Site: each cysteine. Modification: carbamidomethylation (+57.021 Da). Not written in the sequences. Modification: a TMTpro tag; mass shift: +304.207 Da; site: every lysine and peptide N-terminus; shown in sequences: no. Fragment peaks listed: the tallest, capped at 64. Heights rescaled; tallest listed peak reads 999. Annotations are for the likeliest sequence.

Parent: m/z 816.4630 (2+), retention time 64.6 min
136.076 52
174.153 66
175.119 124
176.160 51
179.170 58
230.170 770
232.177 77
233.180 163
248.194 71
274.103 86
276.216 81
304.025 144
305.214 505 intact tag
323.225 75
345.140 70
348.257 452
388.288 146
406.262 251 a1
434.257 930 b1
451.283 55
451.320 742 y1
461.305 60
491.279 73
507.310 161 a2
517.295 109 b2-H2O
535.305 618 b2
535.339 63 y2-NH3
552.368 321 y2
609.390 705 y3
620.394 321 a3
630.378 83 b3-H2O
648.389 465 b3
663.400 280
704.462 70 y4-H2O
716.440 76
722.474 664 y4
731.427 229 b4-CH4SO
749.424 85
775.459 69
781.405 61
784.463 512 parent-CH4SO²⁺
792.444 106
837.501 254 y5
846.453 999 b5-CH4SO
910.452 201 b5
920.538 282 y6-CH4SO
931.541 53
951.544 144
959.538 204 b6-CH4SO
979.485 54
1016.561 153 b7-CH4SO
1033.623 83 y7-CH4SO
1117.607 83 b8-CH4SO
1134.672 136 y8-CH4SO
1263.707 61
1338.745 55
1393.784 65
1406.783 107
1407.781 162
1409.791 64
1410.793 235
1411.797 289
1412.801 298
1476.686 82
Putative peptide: ETLM[Oxidation]DLGTK (confidence 99%)
Mods: oxidation on M4; Elemental formula: C58[13C]14H124N12[15N]4O23S; Error: +1.1 ppm; Matched intensity: 65%; Backbone bonds with an ion: 8 of 8; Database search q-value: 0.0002; Protein match: Carbamoyl-phosphate synthase [ammonia], mitochondrial (Cps1, P07756); Taxon: Rattus norvegicus; Observed mass: 1630.911 Da; Order not fixed by the main ion series: none

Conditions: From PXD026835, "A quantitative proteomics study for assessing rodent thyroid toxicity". Species: Rattus norvegicus. Tissue lysed in RIPA buffer with inhibitors; SP3 digestion with trypsin; TMTpro 16-plex labelling; two fractions; nano-LC (UltiMate 3000, NanoMate ESI) on Q Exactive HF, top-15 data-dependent acquisition. Recorded for this sample: strain: Wistar (RjHan:WI), male; material: liver; fraction: 1. The protease here was trypsin. MS instrument: Q Exactive HF | fragmentation: HCD.